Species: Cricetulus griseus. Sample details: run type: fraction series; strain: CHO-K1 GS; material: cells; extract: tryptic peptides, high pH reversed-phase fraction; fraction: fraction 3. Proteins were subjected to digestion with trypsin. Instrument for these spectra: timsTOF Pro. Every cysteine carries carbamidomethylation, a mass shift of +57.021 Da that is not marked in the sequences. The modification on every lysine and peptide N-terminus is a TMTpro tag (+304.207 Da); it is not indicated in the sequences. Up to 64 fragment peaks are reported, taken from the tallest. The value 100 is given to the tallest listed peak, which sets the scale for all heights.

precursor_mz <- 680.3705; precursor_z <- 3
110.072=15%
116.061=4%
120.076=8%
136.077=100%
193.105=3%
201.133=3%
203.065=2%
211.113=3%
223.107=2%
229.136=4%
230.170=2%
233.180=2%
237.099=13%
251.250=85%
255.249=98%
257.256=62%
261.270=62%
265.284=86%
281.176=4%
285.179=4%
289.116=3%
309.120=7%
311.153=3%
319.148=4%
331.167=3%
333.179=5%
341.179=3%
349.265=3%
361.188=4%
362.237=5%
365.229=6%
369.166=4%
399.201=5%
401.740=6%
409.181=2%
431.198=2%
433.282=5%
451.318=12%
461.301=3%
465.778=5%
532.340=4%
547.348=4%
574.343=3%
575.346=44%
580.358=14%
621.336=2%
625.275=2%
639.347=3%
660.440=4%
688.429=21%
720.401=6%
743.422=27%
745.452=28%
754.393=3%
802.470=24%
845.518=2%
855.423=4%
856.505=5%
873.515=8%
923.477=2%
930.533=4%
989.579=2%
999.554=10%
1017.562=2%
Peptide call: QVMGLITHTDSTYIR
Probability correct: 90%
Mass error: +2.7 ppm; Explained intensity: 15%; Bond coverage: 4 of 14; Order not fixed by the main ion series: Q1-V2, M3-G4, L5-H8, T9-D10, S11-R15
Peak assignments:
110.072,imm H
136.077,imm Y
532.340,b2
621.336,y5-H2O
639.347,y5
720.401,b4
754.393,y13^2+
855.423,y7